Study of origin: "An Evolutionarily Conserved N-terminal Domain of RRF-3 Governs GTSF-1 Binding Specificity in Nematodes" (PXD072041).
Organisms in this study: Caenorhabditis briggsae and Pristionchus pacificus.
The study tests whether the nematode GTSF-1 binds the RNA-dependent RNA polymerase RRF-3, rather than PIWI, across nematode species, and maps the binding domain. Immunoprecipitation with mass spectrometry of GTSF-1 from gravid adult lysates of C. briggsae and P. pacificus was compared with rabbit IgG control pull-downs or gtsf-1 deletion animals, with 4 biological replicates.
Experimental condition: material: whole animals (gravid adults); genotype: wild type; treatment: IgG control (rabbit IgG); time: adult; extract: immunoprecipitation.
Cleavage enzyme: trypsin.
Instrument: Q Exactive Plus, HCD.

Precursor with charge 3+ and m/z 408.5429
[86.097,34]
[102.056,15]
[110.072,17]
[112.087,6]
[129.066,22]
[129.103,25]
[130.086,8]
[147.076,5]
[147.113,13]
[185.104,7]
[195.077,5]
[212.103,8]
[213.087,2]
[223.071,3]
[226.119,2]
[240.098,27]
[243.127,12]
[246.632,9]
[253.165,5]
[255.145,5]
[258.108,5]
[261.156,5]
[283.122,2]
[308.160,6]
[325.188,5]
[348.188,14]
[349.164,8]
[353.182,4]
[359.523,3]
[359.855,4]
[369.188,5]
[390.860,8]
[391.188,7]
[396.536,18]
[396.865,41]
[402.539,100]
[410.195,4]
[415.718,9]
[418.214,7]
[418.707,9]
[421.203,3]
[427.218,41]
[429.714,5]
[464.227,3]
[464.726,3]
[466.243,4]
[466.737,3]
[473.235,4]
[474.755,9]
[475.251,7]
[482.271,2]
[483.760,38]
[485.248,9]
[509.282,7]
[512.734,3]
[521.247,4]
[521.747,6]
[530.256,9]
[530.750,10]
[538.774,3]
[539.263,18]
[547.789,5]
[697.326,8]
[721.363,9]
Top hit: EQIRPDHSNK
How sure: 0.99
Modifications: none; Calculated monoisotopic mass: 1222.6054 Da; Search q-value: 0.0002; Protein match: Basement membrane-specific heparan sulfate proteoglycan core protein (WBGene00099475, A0A8R1YA67); Position in protein: 1472-1481; Observed mass: 1222.607 Da
Annotation:
  86.097 L/I immonium
  102.056 a1
  110.072 H immonium
  112.087 R-NH3 immonium
  129.103 y1-H2O
  130.086 y1-NH3
  147.113 y1
  213.087 internal-PD
  240.098 b2-H2O
  243.127 y4++
  255.145 b4-H2O++
  258.108 b2
  261.156 y2
  348.188 y3
  349.164 y6++
  353.182 b3-H2O
  369.188 internal-RPD
  402.539 p-H2O+++
  418.214 y7-H2O++
  418.707 y7-NH3++
  427.218 y7++
  429.714 b7-H2O++
  473.235 b8-H2O++
  474.755 y8-H2O++
  475.251 y8-NH3++
  482.271 internal-IRPD
  483.760 y8++
  485.248 y4
  509.282 b4-H2O
  530.256 b9-H2O++
  539.263 b9++
  547.789 y9++
  697.326 y6
  721.363 b6-H2O